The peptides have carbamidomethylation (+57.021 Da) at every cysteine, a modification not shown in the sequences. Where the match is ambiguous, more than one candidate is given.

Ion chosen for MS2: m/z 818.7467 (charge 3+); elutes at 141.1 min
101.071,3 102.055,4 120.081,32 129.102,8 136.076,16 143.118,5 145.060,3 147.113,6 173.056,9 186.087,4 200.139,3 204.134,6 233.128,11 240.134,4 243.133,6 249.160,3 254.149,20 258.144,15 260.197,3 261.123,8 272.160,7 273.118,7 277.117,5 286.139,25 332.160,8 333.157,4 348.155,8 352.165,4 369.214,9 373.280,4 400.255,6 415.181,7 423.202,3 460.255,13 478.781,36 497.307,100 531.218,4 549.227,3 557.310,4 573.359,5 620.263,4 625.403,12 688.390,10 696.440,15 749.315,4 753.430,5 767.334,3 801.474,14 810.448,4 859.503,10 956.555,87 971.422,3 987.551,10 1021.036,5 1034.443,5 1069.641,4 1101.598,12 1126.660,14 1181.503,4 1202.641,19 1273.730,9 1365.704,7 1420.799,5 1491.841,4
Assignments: y1 +K = 147.113; y2 +G = 204.134; y4 +PV = 400.255; y5 +P = 497.307; y5^2 = 249.160; y6 +K = 625.403; y7 +A = 696.440; y8 +Y = 859.503; y9 +P = 956.555; y9^2 = 478.781; y10 +I = 1069.641; y11 +G = 1126.660; y12 +F = 1273.730; y13 +F = 1420.799; y14 +A = 1491.841; b2 +DG = 173.056; b3 +L = 286.139; b4 +E = 415.181; b10 = 1034.443; b11 +F = 1181.503; y1-H2O = 129.102; a2 = 145.060; a3 = 258.144; int. GQ = 186.087; int. AK = 200.139; int. PY-CO = 233.128; int. LE = 243.133; int. PVG = 254.149; int. PY = 261.123; int. SGQ = 273.118; int. FE = 277.117; int. PYA = 332.160; int. GQF = 333.157; int. FEA = 348.155; int. FFG = 352.165; int. AFFG = 423.202; int. PYAK = 460.255; int. PYAKP = 557.310; imm. Q = 101.071; imm. E = 102.055; imm. F = 120.081; imm. Y = 136.076
Best hit: DGLESGQFEAFFGIPYAKPPVGK
Estimated confidence: 0.99
Other candidates: none close
Mods: none; Chemical formula: C116H168N26O33; Mass error: -3.4 ppm; Share of listed intensity explained: 79%; Cleavages seen: 16 of 22; Neutral mass: 2453.218 Da; Residues the ladder does not order: D1-G2, S5-E9, P20-V21

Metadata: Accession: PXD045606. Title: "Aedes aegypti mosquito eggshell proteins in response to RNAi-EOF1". Taxonomy: Aedes aegypti aegypti. Aedes aegypti females were injected with dsRNA against eggshell organizing factor 1 (EOF1) or a firefly luciferase control, then blood fed. Eggshells from mature follicles were isolated and their proteins compared by proteomics to find proteins changed by EOF1 knockdown. Conditions of this sample: material: eggshell from mature ovarian follicles; extract: 6 M guanidine hydrochloride extraction, gel band; time: 4 days after blood meal. The digestion used trypsin. Instrument of acquisition: Q Exactive Plus.